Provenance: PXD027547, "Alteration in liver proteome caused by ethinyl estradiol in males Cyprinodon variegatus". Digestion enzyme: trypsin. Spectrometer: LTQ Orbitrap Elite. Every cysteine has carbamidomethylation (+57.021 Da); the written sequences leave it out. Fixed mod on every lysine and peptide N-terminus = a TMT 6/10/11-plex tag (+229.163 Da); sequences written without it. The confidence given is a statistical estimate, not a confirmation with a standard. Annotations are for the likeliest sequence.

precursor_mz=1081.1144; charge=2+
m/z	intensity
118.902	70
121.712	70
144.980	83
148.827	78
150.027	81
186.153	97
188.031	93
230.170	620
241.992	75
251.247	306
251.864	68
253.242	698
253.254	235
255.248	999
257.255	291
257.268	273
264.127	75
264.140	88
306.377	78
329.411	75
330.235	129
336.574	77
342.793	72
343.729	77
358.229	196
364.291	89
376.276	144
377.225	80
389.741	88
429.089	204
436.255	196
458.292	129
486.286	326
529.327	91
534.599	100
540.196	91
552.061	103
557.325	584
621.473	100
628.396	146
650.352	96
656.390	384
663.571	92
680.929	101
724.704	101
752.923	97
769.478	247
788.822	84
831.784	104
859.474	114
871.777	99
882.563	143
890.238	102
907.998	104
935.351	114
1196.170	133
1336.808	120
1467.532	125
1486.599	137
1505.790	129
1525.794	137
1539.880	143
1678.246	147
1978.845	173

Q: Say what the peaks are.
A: y1 +K (376.276), y3 +CN (650.352), b1 +Q (358.229), b2 +Q (486.286), b3 +A (557.325), b4 +V (656.390), b5 +L (769.478), b6 +L (882.563), a1 (330.235), a2 (458.292), a3 (529.327), a4 (628.396), intact tag (230.170)

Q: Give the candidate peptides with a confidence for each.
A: QQAVLLNPYAALCNK
Confidence: 99%

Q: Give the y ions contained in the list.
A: y1 and y3.

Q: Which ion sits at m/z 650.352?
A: The ion y3 accounts for m/z 650.352: the last 3 residues (CNK), charge 1+.